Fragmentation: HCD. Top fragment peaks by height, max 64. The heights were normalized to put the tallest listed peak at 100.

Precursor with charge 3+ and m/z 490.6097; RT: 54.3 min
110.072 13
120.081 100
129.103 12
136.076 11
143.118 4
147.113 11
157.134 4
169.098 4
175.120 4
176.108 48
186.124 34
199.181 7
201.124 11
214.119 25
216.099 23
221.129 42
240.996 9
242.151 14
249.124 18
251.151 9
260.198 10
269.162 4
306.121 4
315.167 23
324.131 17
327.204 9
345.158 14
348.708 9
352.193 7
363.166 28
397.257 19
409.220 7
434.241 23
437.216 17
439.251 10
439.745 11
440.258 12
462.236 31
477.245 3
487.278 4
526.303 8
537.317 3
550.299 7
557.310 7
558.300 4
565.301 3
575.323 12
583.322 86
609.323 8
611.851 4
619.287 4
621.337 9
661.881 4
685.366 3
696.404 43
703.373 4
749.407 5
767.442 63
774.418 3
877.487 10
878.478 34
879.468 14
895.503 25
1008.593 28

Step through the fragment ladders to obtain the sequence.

Precursor (3+) at m/z 490.6097: neutral mass 1468.807 Da.

Starting from water plus a proton (19.018), the y series reads from the C-terminus:
y1 147.113: +128.095 = K
y2 260.198: +113.085 = L/I
y3 397.257: +137.059 = H
y4 526.303: +129.046 = E
y5 583.322: +57.019 = G
y6 696.404: +113.082 = L/I
y7 767.442: +71.038 = A
y8 895.503: +128.061 = Q
y9 1008.593: +113.090 = L/I
Difference between MH+ and the last y ion: 461.22 = a stretch of undetermined residues

b-ion ladder, read starting at the N-terminus, from a single proton (1.007):
b2 249.124: +248.117 = a gap (could be F + T, in either order)
b3 363.166: +114.042 = N
b4 462.236: +99.070 = V
b5 575.323: +113.087 = L/I
b6 703.373: +128.050 = Q
b7 774.418: +71.045 = A

So far the sequence reads (248.117 Da)NVLQALGEHLK, with masses in place of the unread parts. Mass does not tell L from I, so L stands for either.

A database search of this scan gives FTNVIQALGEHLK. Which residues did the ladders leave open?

248.117 = FT (calculated 248.116)
The whole peptide comes to 1468.804 Da, against 1468.807 measured.

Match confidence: 99%
Peaks accounted for:
110.072	H immonium
120.081	F immonium
129.103	y1-H2O
147.113	y1
186.124	int NV-CO
214.119	int NV
216.099	int TN
221.129	a2
242.151	int IQ
249.124	b2
251.151	int HL
260.198	y2
306.121	int GEH-H2O
315.167	int TNV
324.131	int GEH
327.204	int NVI
345.158	b3-H2O
348.708	y6++
363.166	b3
397.257	y3
434.241	a4
437.216	int LGEH
439.251	y8-H2O++
439.745	y8-NH3++
462.236	b4
526.303	y4
557.310	b5-H2O
558.300	b5-NH3
575.323	b5
583.322	y5
661.881	y12++
685.366	b6-H2O
696.404	y6
703.373	b6
767.442	y7
774.418	b7
877.487	y8-H2O
878.478	y8-NH3
895.503	y8
1008.593	y9